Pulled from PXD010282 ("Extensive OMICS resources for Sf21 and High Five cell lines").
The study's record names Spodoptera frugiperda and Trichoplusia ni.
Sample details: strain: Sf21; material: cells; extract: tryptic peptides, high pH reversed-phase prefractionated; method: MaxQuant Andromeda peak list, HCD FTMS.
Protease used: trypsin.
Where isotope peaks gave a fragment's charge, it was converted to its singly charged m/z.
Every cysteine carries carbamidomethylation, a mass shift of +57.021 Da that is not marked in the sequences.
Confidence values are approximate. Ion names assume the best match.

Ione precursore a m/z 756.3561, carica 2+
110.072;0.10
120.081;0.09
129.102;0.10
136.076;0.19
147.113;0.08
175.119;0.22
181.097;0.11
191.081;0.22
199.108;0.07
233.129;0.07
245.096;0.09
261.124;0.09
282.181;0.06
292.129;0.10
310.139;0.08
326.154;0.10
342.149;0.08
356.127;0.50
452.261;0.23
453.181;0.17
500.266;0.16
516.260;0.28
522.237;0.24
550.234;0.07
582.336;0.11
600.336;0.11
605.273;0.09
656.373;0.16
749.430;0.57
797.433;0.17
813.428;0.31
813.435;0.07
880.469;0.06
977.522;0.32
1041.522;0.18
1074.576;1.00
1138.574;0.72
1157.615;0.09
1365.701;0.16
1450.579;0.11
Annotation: 175.119 y1 +R, 516.260 y4 +PPM[Oxidation], 813.428 y7 +PSL, 1041.522 y9 +PM, 1138.574 y10 +P, 452.261 y4-CH4SO, 749.430 y7-CH4SO, 880.469 y8-CH4SO, 977.522 y9-CH4SO, 1074.576 y10-CH4SO, 310.139 b3-CH4SO, 356.127 b3-H2O, 453.181 b4-H2O, 550.234 b5-H2O, 199.108 a2, 326.154 int PPM, 342.149 int PM[Oxidation]P
Likeliest peptide: EPM[Oxidation]PPMPSLPPM[Oxidation]R
Chance of being right: 0.50
Other possibilities: EPM[Oxidation]PPM[Oxidation]PSLPPMR (prob. 0.40)
The site of the modification is ambiguous.